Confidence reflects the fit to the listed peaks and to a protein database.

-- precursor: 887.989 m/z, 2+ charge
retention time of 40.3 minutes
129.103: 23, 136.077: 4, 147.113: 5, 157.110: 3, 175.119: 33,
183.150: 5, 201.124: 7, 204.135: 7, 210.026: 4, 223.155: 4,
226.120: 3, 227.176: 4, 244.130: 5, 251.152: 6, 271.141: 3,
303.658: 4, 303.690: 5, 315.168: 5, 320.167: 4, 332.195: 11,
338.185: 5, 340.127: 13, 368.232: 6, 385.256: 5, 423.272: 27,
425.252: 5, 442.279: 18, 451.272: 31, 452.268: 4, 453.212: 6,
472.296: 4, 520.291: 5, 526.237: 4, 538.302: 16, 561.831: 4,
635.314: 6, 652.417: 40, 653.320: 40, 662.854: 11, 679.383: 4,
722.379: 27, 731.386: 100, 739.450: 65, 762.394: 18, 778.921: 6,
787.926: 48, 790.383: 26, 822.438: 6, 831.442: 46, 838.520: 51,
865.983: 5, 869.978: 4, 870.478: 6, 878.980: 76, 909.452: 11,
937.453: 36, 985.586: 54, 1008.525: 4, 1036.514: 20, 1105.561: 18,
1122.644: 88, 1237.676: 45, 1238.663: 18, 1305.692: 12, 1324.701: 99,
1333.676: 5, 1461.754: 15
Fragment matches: none
Sequences that fit: unknown
Precursor neutral mass: 1773.963 Da

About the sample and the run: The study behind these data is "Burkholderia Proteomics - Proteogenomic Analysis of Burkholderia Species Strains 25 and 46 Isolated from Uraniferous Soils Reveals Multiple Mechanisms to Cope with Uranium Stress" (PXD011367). The sample under study is from Burkholderia sp. H5.7(2011). The sample: strain: SRS-46; genome: SAMN08567954; material: cells; treatment: untreated (no uranium); dose: 0 µM uranium; time: 1 day; medium: 4 M medium with 0.04% yeast extract. The proteins had been digested by trypsin. Tandem mass spectra were obtained on Q Exactive.